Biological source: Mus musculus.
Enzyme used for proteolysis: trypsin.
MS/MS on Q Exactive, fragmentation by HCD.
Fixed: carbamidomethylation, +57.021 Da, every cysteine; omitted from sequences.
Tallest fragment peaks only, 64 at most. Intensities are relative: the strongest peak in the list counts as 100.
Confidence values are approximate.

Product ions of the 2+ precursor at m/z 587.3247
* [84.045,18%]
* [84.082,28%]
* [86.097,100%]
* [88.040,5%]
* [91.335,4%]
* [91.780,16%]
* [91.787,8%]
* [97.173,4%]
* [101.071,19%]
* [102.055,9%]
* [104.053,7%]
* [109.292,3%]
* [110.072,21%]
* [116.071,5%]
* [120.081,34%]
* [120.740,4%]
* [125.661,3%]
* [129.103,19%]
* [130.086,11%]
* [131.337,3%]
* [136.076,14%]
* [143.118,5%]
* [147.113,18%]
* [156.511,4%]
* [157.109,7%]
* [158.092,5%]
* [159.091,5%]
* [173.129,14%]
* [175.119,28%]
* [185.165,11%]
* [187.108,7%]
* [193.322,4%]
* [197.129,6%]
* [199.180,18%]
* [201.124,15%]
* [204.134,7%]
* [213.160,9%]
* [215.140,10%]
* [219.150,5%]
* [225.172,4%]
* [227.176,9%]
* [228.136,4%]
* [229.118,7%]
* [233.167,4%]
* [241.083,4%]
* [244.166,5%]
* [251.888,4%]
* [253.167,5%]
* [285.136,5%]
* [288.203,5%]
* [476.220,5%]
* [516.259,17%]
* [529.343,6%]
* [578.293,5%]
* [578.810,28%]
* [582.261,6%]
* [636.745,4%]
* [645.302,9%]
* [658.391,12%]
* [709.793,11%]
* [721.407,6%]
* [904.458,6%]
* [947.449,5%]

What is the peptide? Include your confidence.
RLMDELQLR (confidence 99%)

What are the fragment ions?
86.097: imm. L/I | 578.810: parent-NH3^2 | 175.119: y1 | 101.071: imm. Q | 84.045: imm. E-H2O | 516.259: b4 | 658.391: y5 | 645.302: b5 | 102.055: imm. E | 104.053: imm. M | 157.109: y1-H2O | 529.343: y4 | 904.458: y7 | 88.040: imm. D | 158.092: y1-NH3 | 288.203: y2 | 253.167: b2-NH3

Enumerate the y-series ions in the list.
y1, y2, y4, y5 and y7.

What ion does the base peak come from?
The peak at m/z 86.097 belongs to imm. L/I, i.e. the immonium ion of leucine or isoleucine.

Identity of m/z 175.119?
Peak at m/z 175.119, assigned y1: the last residue (R), charge 1+.

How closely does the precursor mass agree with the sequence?
Error +1.1 ppm vs. calculated m/z 587.3241.